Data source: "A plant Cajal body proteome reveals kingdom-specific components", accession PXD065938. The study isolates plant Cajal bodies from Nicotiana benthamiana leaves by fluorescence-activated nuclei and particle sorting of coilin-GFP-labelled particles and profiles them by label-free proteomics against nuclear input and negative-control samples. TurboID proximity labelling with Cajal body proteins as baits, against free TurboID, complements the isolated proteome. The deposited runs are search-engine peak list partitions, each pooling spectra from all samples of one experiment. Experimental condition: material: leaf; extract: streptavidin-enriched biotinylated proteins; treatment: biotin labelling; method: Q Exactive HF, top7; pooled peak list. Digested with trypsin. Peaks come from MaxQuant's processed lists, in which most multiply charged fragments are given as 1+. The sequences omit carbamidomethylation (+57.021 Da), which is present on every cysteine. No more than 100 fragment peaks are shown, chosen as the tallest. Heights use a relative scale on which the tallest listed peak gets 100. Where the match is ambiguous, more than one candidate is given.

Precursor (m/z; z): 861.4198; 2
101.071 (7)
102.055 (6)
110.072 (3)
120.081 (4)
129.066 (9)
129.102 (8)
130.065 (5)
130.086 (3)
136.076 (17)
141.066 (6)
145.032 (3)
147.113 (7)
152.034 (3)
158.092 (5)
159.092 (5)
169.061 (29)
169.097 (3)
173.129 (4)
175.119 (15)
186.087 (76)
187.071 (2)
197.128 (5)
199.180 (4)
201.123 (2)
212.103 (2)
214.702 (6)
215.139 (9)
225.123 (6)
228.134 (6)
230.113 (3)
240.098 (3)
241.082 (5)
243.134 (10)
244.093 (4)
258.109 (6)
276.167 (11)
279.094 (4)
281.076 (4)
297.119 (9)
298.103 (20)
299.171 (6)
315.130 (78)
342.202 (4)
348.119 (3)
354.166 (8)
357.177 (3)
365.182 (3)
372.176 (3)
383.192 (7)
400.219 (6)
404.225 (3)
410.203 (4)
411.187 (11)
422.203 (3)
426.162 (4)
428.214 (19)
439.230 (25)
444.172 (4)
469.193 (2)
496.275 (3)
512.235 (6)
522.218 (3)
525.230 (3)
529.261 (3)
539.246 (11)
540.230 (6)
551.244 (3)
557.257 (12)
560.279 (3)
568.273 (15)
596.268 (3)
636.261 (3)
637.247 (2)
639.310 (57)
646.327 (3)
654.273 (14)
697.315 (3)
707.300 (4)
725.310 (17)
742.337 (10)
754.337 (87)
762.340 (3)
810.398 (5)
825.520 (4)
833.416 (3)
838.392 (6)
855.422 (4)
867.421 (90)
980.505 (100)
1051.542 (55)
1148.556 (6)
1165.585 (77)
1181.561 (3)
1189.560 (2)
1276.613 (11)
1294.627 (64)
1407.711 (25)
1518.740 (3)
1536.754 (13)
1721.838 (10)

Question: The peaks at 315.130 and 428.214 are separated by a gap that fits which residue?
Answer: The difference is 113.084, which corresponds to leucine or isoleucine (L/I), residue mass 113.084.

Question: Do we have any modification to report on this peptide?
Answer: The answer is no.

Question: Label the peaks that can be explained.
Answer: 175.119: y1+ +R, 276.167: y2+ +T, 439.230: y3+ +Y, 568.273: y4+ +E, 639.310: y5+ +A, 754.337: y6+ +D, 867.421: y7+ +I, 980.505: y8+ +L, 1051.542: y9+ +A, 1165.585: y10+ +N, 1294.627: y11+ +E, 1407.711: y12+ +L, 1536.754: y13+ +E, 186.087: b2+ +GQ, 315.130: b3+ +E, 428.214: b4+ +L, 557.257: b5+ +E, 742.337: b7+ +NA, 855.422: b8+ +L, 422.203: y3-NH3+, 551.244: y4-NH3+, 1148.556: y10-NH3+, 1276.613: y11-H2O+, 1518.740: y13-H2O+, 169.061: b2-NH3+, 297.119: b3-H2O+, 298.103: b3-NH3+, 410.203: b4-H2O+, 411.187: b4-NH3+, 539.246: b5-H2O+, 540.230: b5-NH3+, 654.273: b6-NH3+, 725.310: b7-NH3+, 838.392: b8-NH3+, 158.092: a2+, 400.219: a4+, 529.261: a5+, 1721.838: parent+, 187.071: int DA, 215.139: int EL-CO, 225.123: int EL-H2O, 230.113: int QE-CO, 240.098: int QE-H2O, 243.134: int EL, 244.093: int EN, 258.109: int QE, 299.171: int NAL, 342.202: int LID, 354.166: int ELE-H2O, 357.177: int LEN, 372.176: int ELE, 101.071: immonium Q, 102.055: immonium E, 136.076: immonium Y

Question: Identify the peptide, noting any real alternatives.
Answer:
  GQELENALIDAEYTR (99%)

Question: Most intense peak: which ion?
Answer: The signal at m/z 980.505 corresponds to y8+, namely the last 8 residues (LIDAEYTR), charge 1+.

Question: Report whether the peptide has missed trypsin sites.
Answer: It has none.

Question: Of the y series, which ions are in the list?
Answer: y1, y2, y3, y4, y5, y6, y7, y8, y9, y10, y11, y12 and y13.